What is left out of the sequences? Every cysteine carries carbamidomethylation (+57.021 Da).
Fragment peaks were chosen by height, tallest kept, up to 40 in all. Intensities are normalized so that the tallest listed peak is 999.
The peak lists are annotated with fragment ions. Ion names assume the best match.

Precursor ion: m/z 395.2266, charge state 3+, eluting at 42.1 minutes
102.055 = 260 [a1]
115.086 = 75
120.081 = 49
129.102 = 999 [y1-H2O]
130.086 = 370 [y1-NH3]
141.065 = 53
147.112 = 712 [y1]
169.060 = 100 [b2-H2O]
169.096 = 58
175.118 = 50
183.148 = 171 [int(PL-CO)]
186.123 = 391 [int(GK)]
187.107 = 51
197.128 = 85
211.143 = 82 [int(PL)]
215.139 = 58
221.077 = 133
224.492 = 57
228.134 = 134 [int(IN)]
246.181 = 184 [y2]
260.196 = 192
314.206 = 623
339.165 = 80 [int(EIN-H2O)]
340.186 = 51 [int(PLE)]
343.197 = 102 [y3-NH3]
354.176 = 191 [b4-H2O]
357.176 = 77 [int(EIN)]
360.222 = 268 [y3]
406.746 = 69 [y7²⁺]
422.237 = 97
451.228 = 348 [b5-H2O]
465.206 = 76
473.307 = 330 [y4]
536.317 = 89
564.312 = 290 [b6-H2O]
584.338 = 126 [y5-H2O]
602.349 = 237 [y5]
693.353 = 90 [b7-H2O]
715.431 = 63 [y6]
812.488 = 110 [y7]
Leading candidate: EGGKPLEINVK (prob. 99%)
Molecular formula: C52H90N14O17
Error: -2.4 ppm

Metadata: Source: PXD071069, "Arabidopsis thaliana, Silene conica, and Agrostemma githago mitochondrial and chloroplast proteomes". Conditions of this sample: organism: Arabidopsis thaliana; strain: Col-0; material: purified chloroplasts from rosette leaves; time: about 9 weeks after sowing; medium: potting mix, short day (10 h light); extract: PreOmics iST lysis, S-trap tryptic digest. Enzymatic digestion was performed using trypsin. Setup: Q Exactive HF, HCD.